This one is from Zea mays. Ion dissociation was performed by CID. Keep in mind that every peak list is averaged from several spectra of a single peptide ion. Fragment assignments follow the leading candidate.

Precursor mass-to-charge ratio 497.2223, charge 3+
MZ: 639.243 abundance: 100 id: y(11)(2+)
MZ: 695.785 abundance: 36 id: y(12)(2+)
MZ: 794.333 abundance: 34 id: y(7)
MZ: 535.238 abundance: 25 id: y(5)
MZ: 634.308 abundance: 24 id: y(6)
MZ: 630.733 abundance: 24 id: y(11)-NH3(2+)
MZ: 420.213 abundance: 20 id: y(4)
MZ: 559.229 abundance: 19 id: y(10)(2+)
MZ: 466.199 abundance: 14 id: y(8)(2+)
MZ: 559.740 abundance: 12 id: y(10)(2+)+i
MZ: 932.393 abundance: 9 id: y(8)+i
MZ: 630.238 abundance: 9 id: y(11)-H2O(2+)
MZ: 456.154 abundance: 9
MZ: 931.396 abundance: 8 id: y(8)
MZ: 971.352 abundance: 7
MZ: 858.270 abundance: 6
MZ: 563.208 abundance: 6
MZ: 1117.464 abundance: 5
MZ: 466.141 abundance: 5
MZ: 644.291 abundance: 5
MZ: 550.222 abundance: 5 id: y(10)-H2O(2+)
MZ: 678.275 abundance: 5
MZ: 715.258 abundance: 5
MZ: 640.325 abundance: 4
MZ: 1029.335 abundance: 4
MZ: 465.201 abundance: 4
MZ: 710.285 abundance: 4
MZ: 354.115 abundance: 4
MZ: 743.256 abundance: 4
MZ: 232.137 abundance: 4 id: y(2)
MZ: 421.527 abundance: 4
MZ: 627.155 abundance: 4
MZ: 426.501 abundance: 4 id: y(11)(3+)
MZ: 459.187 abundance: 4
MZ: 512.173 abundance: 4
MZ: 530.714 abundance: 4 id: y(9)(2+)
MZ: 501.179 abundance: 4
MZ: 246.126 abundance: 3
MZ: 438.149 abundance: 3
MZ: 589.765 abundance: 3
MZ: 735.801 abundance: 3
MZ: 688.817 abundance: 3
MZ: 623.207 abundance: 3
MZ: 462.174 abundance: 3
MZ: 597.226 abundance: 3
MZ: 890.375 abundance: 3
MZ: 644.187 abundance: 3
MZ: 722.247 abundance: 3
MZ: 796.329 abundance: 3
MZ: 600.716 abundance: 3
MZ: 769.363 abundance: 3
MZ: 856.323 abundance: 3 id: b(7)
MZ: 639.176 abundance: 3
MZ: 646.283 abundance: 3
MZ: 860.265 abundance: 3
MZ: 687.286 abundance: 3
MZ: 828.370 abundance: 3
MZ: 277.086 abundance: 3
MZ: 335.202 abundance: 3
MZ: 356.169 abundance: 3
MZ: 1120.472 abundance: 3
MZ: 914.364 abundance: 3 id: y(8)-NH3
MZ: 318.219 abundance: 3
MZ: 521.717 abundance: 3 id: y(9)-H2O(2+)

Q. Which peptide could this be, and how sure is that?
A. VIC(+57.02)GEHC(+57.02)VDSTGR (prob. 0.99)